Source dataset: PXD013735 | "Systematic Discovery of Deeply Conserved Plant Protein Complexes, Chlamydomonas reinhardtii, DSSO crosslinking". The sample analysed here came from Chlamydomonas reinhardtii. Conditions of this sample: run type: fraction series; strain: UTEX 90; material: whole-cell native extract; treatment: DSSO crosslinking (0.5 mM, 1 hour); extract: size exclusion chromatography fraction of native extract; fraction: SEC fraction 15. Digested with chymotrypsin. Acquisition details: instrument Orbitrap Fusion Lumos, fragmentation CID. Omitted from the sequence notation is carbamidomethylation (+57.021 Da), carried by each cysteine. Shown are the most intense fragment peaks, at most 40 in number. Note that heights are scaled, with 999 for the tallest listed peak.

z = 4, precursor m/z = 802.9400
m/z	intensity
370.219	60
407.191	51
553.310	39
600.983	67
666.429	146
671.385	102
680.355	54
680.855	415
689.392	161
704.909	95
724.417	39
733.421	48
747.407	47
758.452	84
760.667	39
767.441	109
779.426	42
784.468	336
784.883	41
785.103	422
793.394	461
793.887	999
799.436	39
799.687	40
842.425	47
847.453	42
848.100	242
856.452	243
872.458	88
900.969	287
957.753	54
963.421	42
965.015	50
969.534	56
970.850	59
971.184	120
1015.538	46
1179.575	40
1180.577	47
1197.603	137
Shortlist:
1. GLKGAKDADLPITKGPQTTGENGKGGSVRSRL	about even
Neutral mass: 3207.731 Da
Fragment annotation:
600.983: y18^3+
704.909: b14^2+
724.417: b15-H2O^2+
733.421: b15^2+
747.407: y22^3+
785.103: y23^3+
856.452: b9
872.458: y17^2+
900.969: y18^2+
965.015: y19^2+
969.534: b10
970.850: y29^3+
971.184: y29^3+ isotope
1015.538: y20^2+